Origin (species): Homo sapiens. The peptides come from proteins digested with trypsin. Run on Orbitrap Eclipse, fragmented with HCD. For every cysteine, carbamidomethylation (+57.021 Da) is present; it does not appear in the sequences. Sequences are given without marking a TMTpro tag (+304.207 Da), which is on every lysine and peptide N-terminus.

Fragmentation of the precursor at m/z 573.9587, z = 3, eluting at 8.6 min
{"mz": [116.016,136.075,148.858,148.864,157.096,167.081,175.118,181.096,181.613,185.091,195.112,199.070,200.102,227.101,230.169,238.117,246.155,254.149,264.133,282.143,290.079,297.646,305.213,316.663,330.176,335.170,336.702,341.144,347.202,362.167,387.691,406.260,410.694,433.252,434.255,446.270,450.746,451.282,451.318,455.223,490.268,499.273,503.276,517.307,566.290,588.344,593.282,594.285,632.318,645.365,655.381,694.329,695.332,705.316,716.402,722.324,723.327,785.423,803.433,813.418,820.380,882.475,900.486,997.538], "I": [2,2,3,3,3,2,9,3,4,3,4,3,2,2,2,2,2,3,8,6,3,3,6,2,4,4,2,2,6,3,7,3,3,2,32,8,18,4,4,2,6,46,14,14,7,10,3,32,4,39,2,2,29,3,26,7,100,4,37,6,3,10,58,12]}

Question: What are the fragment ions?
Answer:
ion	m/z
y1 +R	175.118
y2 +A	246.155
y3 +T	347.202
y4 +V	446.270
y5 +A	517.307
y6 +A	588.344
y7 +G	645.365
y8 +A	716.402
y9 +S	803.433
y10 +P	900.486
y10++	450.746
y11 +P	997.538
y11++	499.273
b1 +E	434.255
b2 +C	594.285
b3 +E	723.327
b4 +P	820.380
y3-NH3	330.176
y9-H2O	785.423
y10-H2O	882.475
y11-H2O++	490.268
b3-H2O	705.316
a1	406.260
a2	566.290
a3	695.332
int PS-CO	157.096
int PS-H2O	167.081
int PS	185.091
int PP	195.112
int AGA	200.102
int EP	227.101
int PPS-H2O	264.133
int PPS	282.143
int CE	290.079
int PSAGAA	455.223
cleaved tag	305.213

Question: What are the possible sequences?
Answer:
1. ECEPPSAGAAVTAR, probability 99%

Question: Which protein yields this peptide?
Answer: Endoplasmic reticulum junction formation protein lunapark (LNPK, Q9C0E8), residues 148 to 161.